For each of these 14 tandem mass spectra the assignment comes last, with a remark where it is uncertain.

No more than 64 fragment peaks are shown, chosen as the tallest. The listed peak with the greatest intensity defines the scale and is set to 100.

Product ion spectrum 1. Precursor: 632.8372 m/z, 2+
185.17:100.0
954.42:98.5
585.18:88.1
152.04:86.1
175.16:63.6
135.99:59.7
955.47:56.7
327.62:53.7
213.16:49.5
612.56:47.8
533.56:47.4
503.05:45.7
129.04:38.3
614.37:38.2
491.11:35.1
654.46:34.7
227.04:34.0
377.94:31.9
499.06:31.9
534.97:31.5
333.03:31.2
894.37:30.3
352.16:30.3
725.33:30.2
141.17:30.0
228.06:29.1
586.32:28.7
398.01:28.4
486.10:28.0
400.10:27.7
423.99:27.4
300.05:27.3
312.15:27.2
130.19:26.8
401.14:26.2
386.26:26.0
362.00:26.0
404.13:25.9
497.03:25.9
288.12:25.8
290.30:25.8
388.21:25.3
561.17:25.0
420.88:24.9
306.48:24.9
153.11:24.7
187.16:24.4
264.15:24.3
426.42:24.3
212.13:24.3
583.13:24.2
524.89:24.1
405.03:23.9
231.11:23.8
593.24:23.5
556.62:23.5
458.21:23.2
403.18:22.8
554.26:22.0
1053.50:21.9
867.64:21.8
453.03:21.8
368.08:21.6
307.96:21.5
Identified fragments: y1 at 175.16 | y2 at 288.12 | y5 at 585.18 | y8 at 894.37 | b2 at 213.16 | b3 at 300.05 | y6-H3PO4 at 654.46 | y6-H3PO4++ at 327.62 | y7-H3PO4 at 725.33 | y9-H3PO4 at 867.64 | y10-H3PO4 at 954.42 | y11-H3PO4 at 1053.50 | a2 at 185.17 | y5 isotope at 586.32 | y10-H3PO4 isotope at 955.47
Match: LVSAAAS(ph)PSLIR
Posterior probability: 98%
Close rivals: none close
Chemical formula: C52H94N15O19P
Observed mass: 1263.660 Da

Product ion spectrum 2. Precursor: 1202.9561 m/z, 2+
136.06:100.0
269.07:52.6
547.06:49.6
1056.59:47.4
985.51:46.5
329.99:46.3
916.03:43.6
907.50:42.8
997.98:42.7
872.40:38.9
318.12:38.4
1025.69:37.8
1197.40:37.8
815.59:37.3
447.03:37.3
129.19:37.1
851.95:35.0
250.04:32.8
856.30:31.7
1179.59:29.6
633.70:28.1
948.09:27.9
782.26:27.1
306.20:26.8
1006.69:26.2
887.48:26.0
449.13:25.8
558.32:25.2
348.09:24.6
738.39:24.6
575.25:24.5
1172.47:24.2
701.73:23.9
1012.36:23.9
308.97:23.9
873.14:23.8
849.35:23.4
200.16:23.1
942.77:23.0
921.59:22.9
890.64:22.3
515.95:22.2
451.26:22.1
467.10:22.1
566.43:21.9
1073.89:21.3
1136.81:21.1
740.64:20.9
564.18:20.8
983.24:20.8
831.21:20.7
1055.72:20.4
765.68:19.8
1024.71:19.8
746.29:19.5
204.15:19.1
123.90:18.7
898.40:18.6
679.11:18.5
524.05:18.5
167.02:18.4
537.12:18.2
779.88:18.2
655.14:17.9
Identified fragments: none made
Match: no confident match
Observed mass: 2403.898 Da

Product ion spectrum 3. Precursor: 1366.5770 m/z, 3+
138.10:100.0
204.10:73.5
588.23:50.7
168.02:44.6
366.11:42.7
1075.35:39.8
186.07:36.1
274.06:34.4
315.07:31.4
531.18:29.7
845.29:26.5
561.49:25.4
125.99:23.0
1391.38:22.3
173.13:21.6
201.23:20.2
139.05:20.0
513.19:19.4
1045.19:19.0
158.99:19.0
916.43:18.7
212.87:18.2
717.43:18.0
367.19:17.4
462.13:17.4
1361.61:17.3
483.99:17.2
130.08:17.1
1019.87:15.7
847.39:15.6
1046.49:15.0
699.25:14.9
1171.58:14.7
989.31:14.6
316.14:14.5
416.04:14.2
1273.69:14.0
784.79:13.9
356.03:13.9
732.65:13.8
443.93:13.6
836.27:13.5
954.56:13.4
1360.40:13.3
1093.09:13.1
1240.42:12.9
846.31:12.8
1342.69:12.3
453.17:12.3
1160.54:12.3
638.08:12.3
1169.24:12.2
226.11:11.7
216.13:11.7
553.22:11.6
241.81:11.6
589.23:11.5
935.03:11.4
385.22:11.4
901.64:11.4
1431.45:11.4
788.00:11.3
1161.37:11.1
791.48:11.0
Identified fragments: none made
Match: no reliable match
Observed mass: 4096.709 Da

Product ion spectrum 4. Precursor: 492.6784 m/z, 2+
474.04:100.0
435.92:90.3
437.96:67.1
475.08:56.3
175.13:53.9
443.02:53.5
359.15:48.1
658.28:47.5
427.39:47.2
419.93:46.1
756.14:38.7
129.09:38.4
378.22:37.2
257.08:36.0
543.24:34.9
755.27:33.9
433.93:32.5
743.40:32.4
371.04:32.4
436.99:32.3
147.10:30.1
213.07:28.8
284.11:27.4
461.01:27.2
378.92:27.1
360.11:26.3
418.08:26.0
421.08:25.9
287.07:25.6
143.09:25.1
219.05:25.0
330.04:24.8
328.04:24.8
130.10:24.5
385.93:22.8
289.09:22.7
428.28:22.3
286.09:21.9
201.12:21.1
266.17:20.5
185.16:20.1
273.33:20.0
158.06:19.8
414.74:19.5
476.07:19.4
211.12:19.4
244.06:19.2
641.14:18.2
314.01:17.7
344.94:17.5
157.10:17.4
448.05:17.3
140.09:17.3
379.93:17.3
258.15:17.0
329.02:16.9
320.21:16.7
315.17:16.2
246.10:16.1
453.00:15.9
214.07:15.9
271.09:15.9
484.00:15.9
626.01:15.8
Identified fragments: y1 at 175.13 | y3 at 359.15 | y5 at 641.14 | y6 at 756.14 | y7++ at 427.39 | b5 at 626.01 | y1-H2O at 157.10 | y1-NH3 at 158.06 | y2-H2O at 244.06 | y5-H3PO4 at 543.24 | y6-H3PO4 at 658.28 | y7-H3PO4 at 755.27 | b2-H2O at 211.12 | a2 at 201.12
Match: MPDDS(ph)PSR
Posterior probability: 98%
Close rivals: none close
Chemical formula: C35H58N11O18PS
Observed mass: 983.342 Da

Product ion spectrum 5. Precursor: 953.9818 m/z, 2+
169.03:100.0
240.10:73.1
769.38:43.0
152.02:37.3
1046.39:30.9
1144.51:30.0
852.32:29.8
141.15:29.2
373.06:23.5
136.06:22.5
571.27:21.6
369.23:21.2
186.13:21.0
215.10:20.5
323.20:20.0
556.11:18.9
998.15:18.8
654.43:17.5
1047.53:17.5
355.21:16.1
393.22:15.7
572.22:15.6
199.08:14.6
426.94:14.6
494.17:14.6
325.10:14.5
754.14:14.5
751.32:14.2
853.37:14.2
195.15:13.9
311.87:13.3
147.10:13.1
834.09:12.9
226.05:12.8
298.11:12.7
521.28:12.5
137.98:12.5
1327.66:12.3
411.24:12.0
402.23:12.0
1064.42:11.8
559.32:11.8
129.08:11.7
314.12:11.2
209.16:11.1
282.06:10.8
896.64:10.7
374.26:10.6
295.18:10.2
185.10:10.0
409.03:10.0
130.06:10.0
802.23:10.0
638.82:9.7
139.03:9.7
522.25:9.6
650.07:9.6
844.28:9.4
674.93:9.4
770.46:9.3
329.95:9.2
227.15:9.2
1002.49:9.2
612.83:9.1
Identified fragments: y1 at 147.10 | y3 at 373.06 | y5 at 571.27 | y7 at 769.38 | y10 at 1144.51 | b4 at 411.24 | y1-H2O at 129.08 | y3-H2O at 355.21 | y10-H3PO4 at 1046.39 | y13-H3PO4 at 1327.66 | b4-H2O at 393.22 | a2 at 215.10 | y7 isotope at 770.46
Match: EIPAAPALPPT(ph)PTPTPEK
Posterior probability: 80%
Close rivals: EIPAAPALPPTPT(ph)PTPEK (20%)
Observed mass: 1905.949 Da

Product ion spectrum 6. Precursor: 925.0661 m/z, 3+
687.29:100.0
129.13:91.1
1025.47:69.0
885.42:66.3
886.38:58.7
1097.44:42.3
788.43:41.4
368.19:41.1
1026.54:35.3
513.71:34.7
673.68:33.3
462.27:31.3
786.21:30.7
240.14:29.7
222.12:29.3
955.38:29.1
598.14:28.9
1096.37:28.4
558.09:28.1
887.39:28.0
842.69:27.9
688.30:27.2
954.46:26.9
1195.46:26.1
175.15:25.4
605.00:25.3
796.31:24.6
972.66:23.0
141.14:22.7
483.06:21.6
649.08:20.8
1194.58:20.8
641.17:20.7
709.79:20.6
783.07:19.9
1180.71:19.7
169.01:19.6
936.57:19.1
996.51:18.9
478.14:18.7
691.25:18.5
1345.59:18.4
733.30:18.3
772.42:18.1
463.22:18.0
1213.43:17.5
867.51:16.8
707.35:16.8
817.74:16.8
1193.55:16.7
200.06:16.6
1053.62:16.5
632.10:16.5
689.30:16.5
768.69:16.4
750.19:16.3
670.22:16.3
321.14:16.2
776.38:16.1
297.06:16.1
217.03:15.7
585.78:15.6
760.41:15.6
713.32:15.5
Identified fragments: none made
Match: unknown
Observed mass: 2772.176 Da

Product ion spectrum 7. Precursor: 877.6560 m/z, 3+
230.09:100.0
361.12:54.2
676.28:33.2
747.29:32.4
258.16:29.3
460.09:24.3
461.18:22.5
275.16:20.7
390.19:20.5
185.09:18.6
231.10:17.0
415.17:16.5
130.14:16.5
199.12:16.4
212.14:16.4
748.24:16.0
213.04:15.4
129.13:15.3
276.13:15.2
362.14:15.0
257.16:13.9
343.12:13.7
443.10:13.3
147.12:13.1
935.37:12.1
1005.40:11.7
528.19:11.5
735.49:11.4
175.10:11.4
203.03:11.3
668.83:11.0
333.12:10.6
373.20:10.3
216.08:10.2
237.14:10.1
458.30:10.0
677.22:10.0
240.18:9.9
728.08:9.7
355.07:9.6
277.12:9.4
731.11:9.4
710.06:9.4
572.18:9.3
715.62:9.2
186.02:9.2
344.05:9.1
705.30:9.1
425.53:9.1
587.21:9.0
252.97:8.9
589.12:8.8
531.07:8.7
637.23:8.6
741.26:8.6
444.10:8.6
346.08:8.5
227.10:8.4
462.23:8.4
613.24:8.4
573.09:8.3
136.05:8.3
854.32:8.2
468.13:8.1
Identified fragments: y1 at 147.12 | y2 at 275.16 | y3 at 390.19 | y4 at 461.18 | y5 at 589.12 | y6 at 676.28 | y7 at 747.29 | y9 at 935.37 | b2 at 230.09 | b3 at 361.12 | b4 at 460.09 | y2-H2O at 257.16 | y2-NH3 at 258.16 | y10-NH3 at 1005.40 | b3-H2O at 343.12 | b4-NH3 at 443.10 | a3 at 333.12 | b3 isotope at 362.14 | y4 isotope at 462.23 | y6 isotope at 677.22 | y7 isotope at 748.24
Match: DNMVLIDS(ph)DDES(ph)DSGMASQADQK
Posterior probability: 45%
Close rivals: DNMVLIDSDDES(ph)DS(ph)GMASQADQK (30%); DNMVLIDS(ph)DDESDS(ph)GMASQADQK (20%)
Observed mass: 2629.946 Da

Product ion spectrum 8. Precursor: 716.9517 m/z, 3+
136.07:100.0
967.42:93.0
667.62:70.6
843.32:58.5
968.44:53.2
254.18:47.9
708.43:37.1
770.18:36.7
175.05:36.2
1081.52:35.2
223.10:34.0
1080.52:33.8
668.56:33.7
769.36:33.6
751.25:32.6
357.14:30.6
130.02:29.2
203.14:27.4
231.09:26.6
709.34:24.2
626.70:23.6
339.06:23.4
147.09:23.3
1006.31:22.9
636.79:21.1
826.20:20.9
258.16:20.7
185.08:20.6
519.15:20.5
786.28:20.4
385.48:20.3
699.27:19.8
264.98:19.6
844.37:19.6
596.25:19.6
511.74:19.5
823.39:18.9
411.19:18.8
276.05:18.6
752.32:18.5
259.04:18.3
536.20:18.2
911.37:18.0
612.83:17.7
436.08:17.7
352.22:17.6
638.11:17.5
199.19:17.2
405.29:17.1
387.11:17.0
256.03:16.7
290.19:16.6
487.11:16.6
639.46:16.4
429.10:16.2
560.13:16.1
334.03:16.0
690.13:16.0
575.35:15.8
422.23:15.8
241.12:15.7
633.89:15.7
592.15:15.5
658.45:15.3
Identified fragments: y1 at 147.09 | y2 at 276.05 | y3 at 405.29 | y4 at 536.20 | y5 at 699.27 | y6 at 786.28 | y7 at 843.32 | y8 at 1006.31 | y10++ at 612.83 | b2 at 231.09 | y1-NH3 at 130.02 | y2-H2O at 258.16 | b4-H3PO4 at 357.14 | b8-H3PO4 at 769.36 | b16-H3PO4++ at 823.39 | a2 or y3++ at 203.14 | y4-NH3 or b10-H2O++ at 519.15 | Y immonium at 136.07 | y7 isotope at 844.37
Match: MVGS(ph)PDTVGMSYGSYMEEK picked at isotope +1
Posterior probability: 80%
Close rivals: MVGSPDTVGMS(ph)YGSYMEEK picked at isotope +1 (10%); MVGSPDT(ph)VGMSYGSYMEEK picked at isotope +1 (5%)
Observed mass: 2147.833 Da (M+1 peak)

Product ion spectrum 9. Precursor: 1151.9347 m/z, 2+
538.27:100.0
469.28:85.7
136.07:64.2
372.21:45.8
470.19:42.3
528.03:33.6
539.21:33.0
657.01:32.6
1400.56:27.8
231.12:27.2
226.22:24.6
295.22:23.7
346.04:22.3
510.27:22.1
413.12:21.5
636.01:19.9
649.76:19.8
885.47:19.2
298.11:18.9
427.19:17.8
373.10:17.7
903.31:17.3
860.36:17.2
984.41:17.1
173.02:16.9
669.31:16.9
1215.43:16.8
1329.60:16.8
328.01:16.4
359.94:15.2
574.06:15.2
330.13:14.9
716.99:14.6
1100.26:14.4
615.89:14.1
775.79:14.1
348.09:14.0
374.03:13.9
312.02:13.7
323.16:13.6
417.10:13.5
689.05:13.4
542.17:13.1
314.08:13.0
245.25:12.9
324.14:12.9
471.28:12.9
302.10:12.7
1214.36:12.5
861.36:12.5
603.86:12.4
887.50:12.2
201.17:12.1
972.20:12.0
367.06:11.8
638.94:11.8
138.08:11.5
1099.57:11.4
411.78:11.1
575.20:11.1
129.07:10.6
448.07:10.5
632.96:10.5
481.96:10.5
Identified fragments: y3 at 372.21 | b2 at 201.17 | y1-H2O at 129.07 | y5-H3PO4 at 538.27 | y6-H3PO4 at 669.31 | y8-H3PO4 at 885.47 | y9-H3PO4 at 984.41 | y10-H3PO4 at 1099.57 | y12-H3PO4 at 1329.60 | y13-H3PO4 at 1400.56 | y16-H3PO4++ at 887.50 | b3-H2O at 298.11 | b4-H2O at 413.12 | b5-H2O at 528.03 | b9-H2O at 972.20 | a2 at 173.02 | y11++ or b6-H2O at 657.01
Match: EADDDEEADDDVSEMPS(ph)PKK picked at isotope +1
Posterior probability: 99%
Close rivals: none close
Chemical formula: C88H137N22O46PS
Observed mass: 2301.855 Da (M+1 peak)

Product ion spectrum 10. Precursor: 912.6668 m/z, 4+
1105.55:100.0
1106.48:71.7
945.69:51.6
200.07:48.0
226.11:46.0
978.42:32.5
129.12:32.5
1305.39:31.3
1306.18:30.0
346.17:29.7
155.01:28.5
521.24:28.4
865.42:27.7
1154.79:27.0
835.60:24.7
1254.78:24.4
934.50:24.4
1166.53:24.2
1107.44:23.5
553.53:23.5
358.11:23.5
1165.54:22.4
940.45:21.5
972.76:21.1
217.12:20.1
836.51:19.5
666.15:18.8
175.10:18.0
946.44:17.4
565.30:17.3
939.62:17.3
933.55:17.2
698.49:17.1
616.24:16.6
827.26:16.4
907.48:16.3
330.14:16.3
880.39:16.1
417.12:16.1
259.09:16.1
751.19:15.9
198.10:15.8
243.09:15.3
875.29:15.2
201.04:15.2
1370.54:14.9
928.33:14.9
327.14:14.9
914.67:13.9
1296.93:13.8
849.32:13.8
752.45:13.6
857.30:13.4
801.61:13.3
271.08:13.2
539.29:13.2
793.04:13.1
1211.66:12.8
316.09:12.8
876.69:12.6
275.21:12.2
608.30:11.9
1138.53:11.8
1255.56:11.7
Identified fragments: none made
Match: no reliable match
Observed mass: 3646.638 Da

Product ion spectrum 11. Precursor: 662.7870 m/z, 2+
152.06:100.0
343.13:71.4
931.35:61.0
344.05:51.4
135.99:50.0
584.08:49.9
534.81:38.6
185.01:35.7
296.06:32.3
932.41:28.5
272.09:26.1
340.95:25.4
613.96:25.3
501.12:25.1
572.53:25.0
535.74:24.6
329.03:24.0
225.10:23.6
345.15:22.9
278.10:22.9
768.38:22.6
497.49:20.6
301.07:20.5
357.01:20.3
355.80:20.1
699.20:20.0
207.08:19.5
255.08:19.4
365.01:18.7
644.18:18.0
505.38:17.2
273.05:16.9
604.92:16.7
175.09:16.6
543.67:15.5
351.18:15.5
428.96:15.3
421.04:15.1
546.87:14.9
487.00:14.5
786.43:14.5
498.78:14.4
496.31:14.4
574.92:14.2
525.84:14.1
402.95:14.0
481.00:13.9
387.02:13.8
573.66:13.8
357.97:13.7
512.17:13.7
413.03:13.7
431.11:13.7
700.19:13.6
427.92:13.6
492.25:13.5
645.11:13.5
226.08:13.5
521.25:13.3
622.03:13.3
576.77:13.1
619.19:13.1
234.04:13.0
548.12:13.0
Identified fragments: y1 at 175.09 | y2 at 272.09 | y3 at 343.13 | y6 at 699.20 | b3 at 296.06 | y2-NH3 at 255.08 | y7-H3PO4 at 768.38 | y8-H3PO4 at 931.35 | y9-H3PO4++ at 534.81 | b3-H2O at 278.10 | a4 at 431.11 | y5 or y9++ at 584.08 | prec-H3PO4++ at 613.96 | Y immonium at 135.99 | y8-H3PO4 isotope at 932.41
Match: ASHYS(ph)DQLAPR
Posterior probability: 75%
Close rivals: AS(ph)HYSDQLAPR (25%)
Observed mass: 1323.559 Da

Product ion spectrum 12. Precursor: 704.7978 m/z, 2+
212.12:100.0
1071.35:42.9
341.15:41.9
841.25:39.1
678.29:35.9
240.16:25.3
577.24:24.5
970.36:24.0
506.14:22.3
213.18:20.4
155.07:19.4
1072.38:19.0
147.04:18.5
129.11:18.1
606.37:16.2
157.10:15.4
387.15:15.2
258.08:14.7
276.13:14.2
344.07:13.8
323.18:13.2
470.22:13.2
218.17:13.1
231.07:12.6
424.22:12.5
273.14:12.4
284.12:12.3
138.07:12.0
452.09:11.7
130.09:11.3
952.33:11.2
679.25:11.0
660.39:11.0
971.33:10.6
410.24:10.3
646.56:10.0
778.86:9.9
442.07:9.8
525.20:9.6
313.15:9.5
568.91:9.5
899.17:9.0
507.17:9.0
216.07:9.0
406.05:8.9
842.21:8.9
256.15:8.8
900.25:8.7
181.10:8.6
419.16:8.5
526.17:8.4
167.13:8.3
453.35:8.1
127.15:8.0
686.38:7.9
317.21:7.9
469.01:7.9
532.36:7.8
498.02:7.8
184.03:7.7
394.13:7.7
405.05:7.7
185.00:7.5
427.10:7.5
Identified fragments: y1 at 147.04 | y2 at 276.13 | y3 at 405.05 | y4 at 506.14 | y5 at 577.24 | y6 at 678.29 | y7 at 841.25 | y8 at 970.36 | y9 at 1071.35 | y1-H2O at 129.11 | y2-H2O at 258.08 | y3-H2O at 387.15 | y8-H2O at 952.33 | b2-H3PO4 at 127.15 | b3-H3PO4 at 240.16 | b4-H3PO4 at 341.15 | b5-H3PO4 at 470.22 | y4 isotope at 507.17 | y6 isotope at 679.25 | y7 isotope at 842.21 | y8 isotope at 971.33 | y9 isotope at 1072.38
Match: GS(ph)ITEYTATEEK
Posterior probability: 99%
Close rivals: none close
Chemical formula: C56H90N13O27P
Observed mass: 1407.581 Da

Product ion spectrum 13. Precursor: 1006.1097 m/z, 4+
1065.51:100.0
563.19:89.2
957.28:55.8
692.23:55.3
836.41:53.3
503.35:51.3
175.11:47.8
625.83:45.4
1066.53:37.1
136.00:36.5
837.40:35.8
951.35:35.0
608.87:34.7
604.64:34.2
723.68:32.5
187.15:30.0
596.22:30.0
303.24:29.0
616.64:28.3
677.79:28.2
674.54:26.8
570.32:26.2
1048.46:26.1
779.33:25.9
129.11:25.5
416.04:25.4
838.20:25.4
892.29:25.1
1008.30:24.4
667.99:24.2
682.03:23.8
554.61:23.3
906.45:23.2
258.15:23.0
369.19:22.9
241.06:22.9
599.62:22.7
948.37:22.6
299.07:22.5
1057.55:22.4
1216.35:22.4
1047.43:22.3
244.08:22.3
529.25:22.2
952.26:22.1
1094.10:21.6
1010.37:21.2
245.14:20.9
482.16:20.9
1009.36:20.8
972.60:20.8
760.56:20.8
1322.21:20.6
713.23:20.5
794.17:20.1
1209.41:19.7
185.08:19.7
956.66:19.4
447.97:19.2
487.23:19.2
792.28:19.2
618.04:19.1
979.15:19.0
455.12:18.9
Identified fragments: none made
Match: unassigned
Observed mass: 4020.410 Da

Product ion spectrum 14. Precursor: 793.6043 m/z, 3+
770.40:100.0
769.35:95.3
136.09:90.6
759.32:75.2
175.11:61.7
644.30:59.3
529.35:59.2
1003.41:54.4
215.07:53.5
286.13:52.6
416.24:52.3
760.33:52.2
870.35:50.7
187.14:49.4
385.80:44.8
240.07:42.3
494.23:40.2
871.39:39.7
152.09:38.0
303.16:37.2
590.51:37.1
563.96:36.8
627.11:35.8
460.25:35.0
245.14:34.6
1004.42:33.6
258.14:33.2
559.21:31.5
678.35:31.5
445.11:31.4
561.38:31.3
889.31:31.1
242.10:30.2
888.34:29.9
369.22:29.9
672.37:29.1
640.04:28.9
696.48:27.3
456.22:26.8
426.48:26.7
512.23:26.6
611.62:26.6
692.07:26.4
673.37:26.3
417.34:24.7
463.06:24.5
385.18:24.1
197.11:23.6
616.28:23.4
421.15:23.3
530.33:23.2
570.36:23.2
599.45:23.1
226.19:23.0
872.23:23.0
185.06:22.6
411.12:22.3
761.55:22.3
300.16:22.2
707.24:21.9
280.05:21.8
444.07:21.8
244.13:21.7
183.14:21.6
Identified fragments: y1 at 175.11 | y2 at 303.16 | y2++ at 152.09 | y3 at 416.24 | y4 at 529.35 | y5 at 644.30 | y6 at 759.32 | y7 at 888.34 | y8 at 1003.41 | b2 at 258.14 | b5 at 707.24 | y4-NH3 at 512.23 | y4 isotope at 530.33 | y8 isotope at 1004.42
Match: RTS(ph)S(ph)DDES(ph)EEDEDDLLQR
Posterior probability: 50%
Close rivals: RT(ph)S(ph)SDDES(ph)EEDEDDLLQR (25%); RT(ph)SS(ph)DDES(ph)EEDEDDLLQR (20%)
Observed mass: 2377.791 Da

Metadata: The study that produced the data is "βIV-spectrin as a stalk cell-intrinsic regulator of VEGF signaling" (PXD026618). Organism: Mus musculus. The mass spectrometer used for acquisition was Orbitrap Fusion Lumos. Low-resolution MS/MS; allow 0.5 m/z on fragment masses.